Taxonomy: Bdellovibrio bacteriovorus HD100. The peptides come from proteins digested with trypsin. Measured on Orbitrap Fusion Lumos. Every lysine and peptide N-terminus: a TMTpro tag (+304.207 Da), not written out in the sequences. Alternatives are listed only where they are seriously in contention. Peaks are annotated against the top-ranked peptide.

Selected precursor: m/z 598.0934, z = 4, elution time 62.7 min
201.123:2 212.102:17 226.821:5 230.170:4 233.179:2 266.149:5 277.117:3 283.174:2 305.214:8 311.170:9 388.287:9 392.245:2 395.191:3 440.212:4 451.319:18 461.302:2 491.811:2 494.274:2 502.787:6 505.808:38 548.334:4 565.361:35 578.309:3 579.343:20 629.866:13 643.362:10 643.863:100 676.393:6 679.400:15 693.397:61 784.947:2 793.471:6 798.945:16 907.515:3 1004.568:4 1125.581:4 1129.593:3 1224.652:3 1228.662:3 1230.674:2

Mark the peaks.
451.319 y1 +K
565.361 y2 +N
793.471 y4 +VE
907.515 y5 +N
1004.568 y6 +P
502.787 y6(2+)
392.245 b1 +S
578.309 b3 +GE
505.808 b4(2+) +K
579.343 b5(2+) +F
643.863 b6(2+) +E
693.397 b7(2+) +V
798.945 b9(2+) +PN
548.334 y2-NH3
676.393 y3-H2O
494.274 y6-NH3(2+)
212.102 PN internal
277.117 FE internal
311.170 VPN internal
440.212 EVPN internal
305.214 intact tag

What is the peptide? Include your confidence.
SGEKFEVPNVENK
Estimated confidence: near certain

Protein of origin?
Elongation factor P (efp, Q6MKB4), residues 56 to 68.